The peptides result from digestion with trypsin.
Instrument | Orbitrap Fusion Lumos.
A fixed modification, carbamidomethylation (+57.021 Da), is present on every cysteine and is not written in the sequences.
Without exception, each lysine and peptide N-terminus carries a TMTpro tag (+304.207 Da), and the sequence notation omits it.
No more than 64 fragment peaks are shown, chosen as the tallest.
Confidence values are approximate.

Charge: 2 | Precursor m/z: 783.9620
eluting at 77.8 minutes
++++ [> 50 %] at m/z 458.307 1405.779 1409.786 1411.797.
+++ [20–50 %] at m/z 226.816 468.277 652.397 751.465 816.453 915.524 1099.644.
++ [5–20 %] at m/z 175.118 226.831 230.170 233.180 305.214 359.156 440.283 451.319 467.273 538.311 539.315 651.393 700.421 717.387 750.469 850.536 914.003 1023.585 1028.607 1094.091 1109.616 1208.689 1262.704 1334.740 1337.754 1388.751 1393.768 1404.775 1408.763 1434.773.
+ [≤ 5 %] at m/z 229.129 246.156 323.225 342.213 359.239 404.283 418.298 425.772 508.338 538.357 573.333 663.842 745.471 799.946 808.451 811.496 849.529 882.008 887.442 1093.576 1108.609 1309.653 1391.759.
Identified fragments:
175.12	y1+
229.13	y2-NH3+
246.16	y2+
305.21	tag ion
342.21	y3-NH3+
359.16	internal VGSD
359.24	y3+
440.28	a1+
458.31	y4+
468.28	b1+
539.32	b2+
573.33	y5+
652.40	b3+
717.39	y7+
751.47	b4+
816.45	y8+
850.54	b5+
915.52	y9+
1028.61	y10+
1099.64	y11+
1109.62	b8+
1208.69	b9+
ID: YALVVGSDVLAR, almost certain, 99%
Chemical formula: C65[13C]7H120N16[15N]2O20
Theoretical neutral mass: 1565.9102 Da
Precursor error: -0.5 ppm
Cleavages seen: 10 of 11
Stretches of unproven order: G6-S7